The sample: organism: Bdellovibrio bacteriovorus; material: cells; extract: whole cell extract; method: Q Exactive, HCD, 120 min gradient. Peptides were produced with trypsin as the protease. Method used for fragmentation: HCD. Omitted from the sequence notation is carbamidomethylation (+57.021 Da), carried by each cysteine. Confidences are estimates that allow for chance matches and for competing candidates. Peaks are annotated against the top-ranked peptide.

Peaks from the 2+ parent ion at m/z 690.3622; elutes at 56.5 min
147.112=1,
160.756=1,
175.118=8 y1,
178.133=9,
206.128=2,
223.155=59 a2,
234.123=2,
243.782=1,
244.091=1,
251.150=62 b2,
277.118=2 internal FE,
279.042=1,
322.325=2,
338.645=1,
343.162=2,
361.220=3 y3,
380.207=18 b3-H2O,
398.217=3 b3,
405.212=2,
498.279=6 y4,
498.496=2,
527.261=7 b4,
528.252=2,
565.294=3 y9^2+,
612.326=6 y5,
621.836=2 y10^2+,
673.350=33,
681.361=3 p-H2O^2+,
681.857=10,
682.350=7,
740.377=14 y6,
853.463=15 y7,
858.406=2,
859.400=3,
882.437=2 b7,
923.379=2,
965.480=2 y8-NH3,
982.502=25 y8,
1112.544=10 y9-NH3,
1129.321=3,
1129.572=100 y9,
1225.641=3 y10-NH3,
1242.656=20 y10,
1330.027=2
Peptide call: HLFEIQNHSVR
Match probability: 0.99
Mods: none
Chemical formula: C61H94N20O17
Calculated mass: 1378.7106 Da
Precursor error: -0.5 ppm
Explained intensity: 80%
Observed mass: 1378.710 Da